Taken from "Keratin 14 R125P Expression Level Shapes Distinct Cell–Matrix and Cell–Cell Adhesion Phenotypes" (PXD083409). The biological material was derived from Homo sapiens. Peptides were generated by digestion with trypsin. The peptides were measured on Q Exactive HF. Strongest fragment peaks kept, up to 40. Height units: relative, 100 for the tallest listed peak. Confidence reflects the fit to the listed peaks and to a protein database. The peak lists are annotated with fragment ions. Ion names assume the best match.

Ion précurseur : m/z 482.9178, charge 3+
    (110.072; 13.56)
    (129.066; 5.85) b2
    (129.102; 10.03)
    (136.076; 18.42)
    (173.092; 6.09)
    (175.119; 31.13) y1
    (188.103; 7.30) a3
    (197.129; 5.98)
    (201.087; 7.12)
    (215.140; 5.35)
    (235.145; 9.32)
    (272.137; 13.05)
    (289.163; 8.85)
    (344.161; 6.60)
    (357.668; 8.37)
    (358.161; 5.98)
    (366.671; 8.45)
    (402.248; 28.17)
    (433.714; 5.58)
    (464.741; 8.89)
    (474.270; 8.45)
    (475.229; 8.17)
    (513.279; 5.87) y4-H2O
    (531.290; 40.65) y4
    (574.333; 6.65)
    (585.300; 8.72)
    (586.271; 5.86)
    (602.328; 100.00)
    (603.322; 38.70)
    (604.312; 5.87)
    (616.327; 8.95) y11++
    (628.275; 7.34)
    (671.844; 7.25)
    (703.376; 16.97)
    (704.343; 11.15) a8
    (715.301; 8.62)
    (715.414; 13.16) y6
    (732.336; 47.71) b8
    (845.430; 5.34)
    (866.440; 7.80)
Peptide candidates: {"AGSGSVC(cam)LALDQLR": "likely", "AGSGSVC(cam)LLADQLR": "unlikely"}
These differ by one swap of neighbours.